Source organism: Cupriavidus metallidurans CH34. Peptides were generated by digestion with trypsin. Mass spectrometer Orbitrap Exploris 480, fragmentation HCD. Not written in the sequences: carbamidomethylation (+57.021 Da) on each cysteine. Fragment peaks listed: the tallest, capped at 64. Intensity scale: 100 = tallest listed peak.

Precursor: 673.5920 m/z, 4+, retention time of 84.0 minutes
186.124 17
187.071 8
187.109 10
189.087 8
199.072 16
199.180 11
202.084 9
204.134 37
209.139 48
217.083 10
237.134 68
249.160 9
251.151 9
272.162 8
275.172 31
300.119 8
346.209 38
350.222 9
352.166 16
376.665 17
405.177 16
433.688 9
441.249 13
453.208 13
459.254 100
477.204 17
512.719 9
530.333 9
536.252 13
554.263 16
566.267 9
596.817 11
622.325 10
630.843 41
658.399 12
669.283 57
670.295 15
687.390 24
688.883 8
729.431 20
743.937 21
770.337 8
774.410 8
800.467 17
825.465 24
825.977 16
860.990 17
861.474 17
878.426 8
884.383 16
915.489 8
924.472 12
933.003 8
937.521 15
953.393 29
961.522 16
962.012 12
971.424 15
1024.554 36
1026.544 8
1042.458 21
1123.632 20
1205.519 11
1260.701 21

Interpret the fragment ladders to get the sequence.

Given a precursor m/z of 673.5920 and a charge of 4+, the neutral mass equals 2690.339 Da.

Reading from the C-terminal end, the y series starts at water plus a proton (19.018):
y2 204.134: +185.116 = perhaps G + K (order unknown)
y3 275.172: +71.038 = A
y4 346.209: +71.037 = A
y6 530.333: +184.124 = perhaps A + L/I (order unknown)
y7 658.399: +128.066 = Q
y8 729.431: +71.032 = A
y9 800.467: +71.036 = A
y10 937.521: +137.054 = H
y11 1024.554: +87.033 = S
y12 1123.632: +99.078 = V
y13 1260.701: +137.069 = H
From the last y ion to the intact peptide (MH+): 1430.65 = an unread stretch

Here is the b series, read from the N-terminus and starting from a proton (1.007):
b2 237.134: +236.127 = perhaps H + V (order unknown)
b3 352.166: +115.032 = D
b4 453.208: +101.042 = T
b5 554.263: +101.055 = T
b6 669.283: +115.020 = D
b7 770.337: +101.054 = T
b 884.383: +114.046 = a mass that would fit N, or G + G
b 971.424: +87.041 = S
b 1042.458: +71.034 = A
b 1205.519: +163.061 = Y

Joining the ladders at b 1205.519 and y 1260.701: 226.13 = an unread stretch

Partial sequence: (236.127 Da)DTTDT(114.046 Da)SAY(226.13 Da)HVSHAAQ(184.124 Da)AA(185.116 Da).

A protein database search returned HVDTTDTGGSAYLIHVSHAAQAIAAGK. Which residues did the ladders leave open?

HV weighs 236.127, for the gap of 236.127.
GG weighs 114.043, for the gap of 114.046.
LI weighs 226.168, for the gap of 226.13.
AI weighs 184.121, for the gap of 184.124.
GK weighs 185.116, for the gap of 185.116.
The whole peptide comes to 2690.341 Da, against 2690.339 measured.

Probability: 0.99
Interpreted peaks: 204.134 (y2); 275.172 (y3); 346.209 (y4); 530.333 (y6); 658.399 (y7); 729.431 (y8); 800.467 (y9); 937.521 (y10); 1024.554 (y11); 1123.632 (y12); 1260.701 (y13); 630.843 (y13^2+); 687.390 (y14^2+); 743.937 (y15^2+); 825.465 (y16^2+); 860.990 (y17^2+); 933.003 (y19^2+); 961.522 (y20^2+); 237.134 (b2); 352.166 (b3); 453.208 (b4); 554.263 (b5); 669.283 (b6); 770.337 (b7); 884.383 (b9); 971.424 (b10); 1042.458 (b11); 1205.519 (b12); 186.124 (y2-H2O); 187.109 (y2-NH3); 622.325 (y13-NH3^2+); 536.252 (b5-H2O); 376.665 (b7-H2O^2+); 405.177 (b8-H2O^2+); 433.688 (b9-H2O^2+); 953.393 (b10-H2O); 477.204 (b10-H2O^2+); 512.719 (b11-H2O^2+); 209.139 (a2); 189.087 (internal-DT-CO); 199.072 (internal-DT-H2O); 202.084 (internal-GGS); 217.083 (internal-DT); 251.151 (internal-IH); 350.222 (internal-IHV)